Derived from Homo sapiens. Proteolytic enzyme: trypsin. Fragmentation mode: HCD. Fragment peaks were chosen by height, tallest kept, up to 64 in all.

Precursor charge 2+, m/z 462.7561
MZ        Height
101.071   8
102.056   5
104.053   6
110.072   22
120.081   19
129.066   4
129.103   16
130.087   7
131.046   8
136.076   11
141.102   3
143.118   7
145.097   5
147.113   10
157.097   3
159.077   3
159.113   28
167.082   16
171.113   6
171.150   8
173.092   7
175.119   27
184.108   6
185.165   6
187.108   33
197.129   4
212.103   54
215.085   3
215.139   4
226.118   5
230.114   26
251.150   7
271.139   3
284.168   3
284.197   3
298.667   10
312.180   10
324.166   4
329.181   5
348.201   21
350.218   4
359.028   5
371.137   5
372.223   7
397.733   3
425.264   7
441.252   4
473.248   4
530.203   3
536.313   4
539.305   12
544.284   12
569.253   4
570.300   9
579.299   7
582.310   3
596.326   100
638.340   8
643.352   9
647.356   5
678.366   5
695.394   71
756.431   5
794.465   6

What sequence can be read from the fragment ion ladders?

Precursor at m/z 462.7561 and 2+, hence neutral mass 923.498 Da.

y series, read from the C-terminus, beginning at water plus a proton (19.018):
y1 175.119: +156.101 = R
y2 312.180: +137.061 = H
y3 425.264: +113.084 = L/I
y4 539.305: +114.041 = N
y5 596.326: +57.021 = G
y6 695.394: +99.068 = V
y7 794.465: +99.071 = V
Difference between MH+ and the last y ion: 130.04 = S with the terminal +43.01

b-ion series, N-terminus onward, starting at 1.007 (a proton):
b1 131.046: +130.039 = S with the terminal +43.01
b2 230.114: +99.068 = V
b3 329.181: +99.067 = V

Calculated mass 923.494 Da; matched peptide (carb)-SVVGNLHR. The ladders do not distinguish L from I.

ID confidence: 99%
Peak assignments: {"175.119": "y1", "312.180": "y2", "425.264": "y3", "539.305": "y4", "596.326": "y5", "298.667": "y5(2+)", "695.394": "y6", "348.201": "y6(2+)", "794.465": "y7", "397.733": "y7(2+)", "131.046": "b1", "230.114": "b2", "329.181": "b3", "579.299": "y5-NH3", "678.366": "y6-NH3", "212.103": "b2-H2O", "129.103": "internal-VG-CO", "157.097": "internal-VG", "251.150": "internal-LH", "271.139": "internal-VGN", "110.072": "Imm-H"}